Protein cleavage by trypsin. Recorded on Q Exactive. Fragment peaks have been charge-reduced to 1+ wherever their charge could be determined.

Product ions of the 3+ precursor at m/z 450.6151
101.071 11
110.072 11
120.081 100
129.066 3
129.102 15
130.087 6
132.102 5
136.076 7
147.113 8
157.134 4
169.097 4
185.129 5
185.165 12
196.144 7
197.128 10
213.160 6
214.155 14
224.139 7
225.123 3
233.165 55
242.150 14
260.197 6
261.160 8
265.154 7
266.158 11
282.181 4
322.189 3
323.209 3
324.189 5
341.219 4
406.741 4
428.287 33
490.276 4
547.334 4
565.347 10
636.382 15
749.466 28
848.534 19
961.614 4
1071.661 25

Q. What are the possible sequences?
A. FIQLVLAHPALK (confidence 99%)

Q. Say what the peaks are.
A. [(101.071, "imm. Q"), (110.072, "imm. H"), (120.081, "imm. F"), (129.102, "y1-H2O+"), (130.087, "y1-NH3+"), (147.113, "y1+"), (157.134, "LA-CO internal"), (169.097, "PA internal"), (185.129, "LA internal"), (185.165, "LV-CO internal"), (213.160, "LV internal"), (214.155, "IQ-CO internal"), (233.165, "a2+"), (242.150, "IQ internal"), (260.197, "y2+"), (261.160, "b2+"), (282.181, "PAL internal"), (322.189, "LAH internal"), (341.219, "QLV internal"), (428.287, "y4+"), (565.347, "y5+"), (636.382, "y6+"), (749.466, "y7+"), (848.534, "y8+"), (961.614, "y9+")]

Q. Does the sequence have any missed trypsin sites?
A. No missed sites.

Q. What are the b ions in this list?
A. b2.

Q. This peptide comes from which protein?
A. PX domain-containing protein (NEMVEDRAFT_v1g247042, A7SS20), residues 169 to 180.